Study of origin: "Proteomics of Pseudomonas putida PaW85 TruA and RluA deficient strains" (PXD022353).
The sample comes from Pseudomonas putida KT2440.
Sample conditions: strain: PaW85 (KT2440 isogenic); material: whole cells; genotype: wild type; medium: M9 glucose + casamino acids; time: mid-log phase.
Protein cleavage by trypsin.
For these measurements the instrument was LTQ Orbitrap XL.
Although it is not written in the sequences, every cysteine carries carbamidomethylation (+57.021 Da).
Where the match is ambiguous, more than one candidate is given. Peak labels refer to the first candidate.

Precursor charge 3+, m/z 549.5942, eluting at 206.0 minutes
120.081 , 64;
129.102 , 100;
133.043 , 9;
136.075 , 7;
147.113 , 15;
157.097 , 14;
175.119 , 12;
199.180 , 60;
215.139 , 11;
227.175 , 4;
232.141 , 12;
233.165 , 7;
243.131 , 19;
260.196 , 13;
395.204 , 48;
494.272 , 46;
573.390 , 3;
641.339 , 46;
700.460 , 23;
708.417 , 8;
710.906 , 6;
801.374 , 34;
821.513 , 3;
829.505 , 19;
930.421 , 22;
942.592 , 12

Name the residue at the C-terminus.
The residue is arginine (R).

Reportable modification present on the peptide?
None.

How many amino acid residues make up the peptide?
Residues: 14.

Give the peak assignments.
imm F = 120.081; imm C(cam) = 133.043; imm Y = 136.075; y1 = 175.119; int LL-CO = 199.180; int LL = 227.175; y2 = 232.141; y3 = 395.204; y4 = 494.272; y5 = 641.339; y6 = 801.374; y7 = 930.421

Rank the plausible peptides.
MASNSLLECFVYGR
Reliability: firm

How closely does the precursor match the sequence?
m/z (calc) = 549.5937; error = +0.9 ppm.

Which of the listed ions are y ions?
y1, y2, y3, y4, y5, y6 and y7.

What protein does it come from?
L-aspartate oxidase (nadB, Q88MZ2), residues 387 to 400.